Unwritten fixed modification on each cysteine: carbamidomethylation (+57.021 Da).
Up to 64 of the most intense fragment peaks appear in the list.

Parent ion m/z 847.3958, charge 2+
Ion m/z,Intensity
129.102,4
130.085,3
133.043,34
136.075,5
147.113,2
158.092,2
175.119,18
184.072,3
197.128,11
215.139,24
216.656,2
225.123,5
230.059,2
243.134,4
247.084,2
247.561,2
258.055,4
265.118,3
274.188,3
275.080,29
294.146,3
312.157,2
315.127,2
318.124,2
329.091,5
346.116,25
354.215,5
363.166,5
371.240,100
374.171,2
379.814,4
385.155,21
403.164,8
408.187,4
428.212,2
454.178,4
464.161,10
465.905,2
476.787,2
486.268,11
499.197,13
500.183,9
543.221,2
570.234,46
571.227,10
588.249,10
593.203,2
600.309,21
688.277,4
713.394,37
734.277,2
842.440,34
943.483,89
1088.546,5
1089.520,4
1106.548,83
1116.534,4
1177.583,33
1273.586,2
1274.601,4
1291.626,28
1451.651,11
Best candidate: ELCNAYTELNDPVR (very high, 99%)
PTMs: only the fixed ones | Formula: C71H112N20O26S | Error: -0.4 ppm | Intensity explained: 89% | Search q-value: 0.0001 | Protein match: Lysine--tRNA ligase (TGGT1_205710, A0A125YM18) | Location: 552-565 | Protein's organism: Toxoplasma gondii | Observed mass: 1692.777 Da | Residues whose order the peaks leave open: E1-L2
Interpreted peaks:
133.043 → imm C(cam)
136.075 → imm Y
158.092 → y1-NH3
175.119 → y1
197.128 → internal PV
215.139 → a2
225.123 → b2-H2O
243.134 → b2
247.084 → internal CN-CO
265.118 → internal YT
274.188 → y2
275.080 → internal CN
312.157 → internal DPV
346.116 → internal CNA
354.215 → y3-NH3
371.240 → y3
385.155 → b3-H2O
403.164 → b3
486.268 → y4
499.197 → b4-H2O
500.183 → b4-NH3
570.234 → b5-H2O
588.249 → b5
600.309 → y5
713.394 → y6
734.277 → b6-NH3
842.440 → y7
943.483 → y8
1088.546 → y9-H2O
1089.520 → y9-NH3
1106.548 → y9
1177.583 → y10
1274.601 → y11-NH3
1291.626 → y11
1451.651 → y12

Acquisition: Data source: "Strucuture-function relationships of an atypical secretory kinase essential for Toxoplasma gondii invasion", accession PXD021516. The sample was sourced from Toxoplasma gondii GT1. The protease here was trypsin. These spectra were measured on Q Exactive Plus.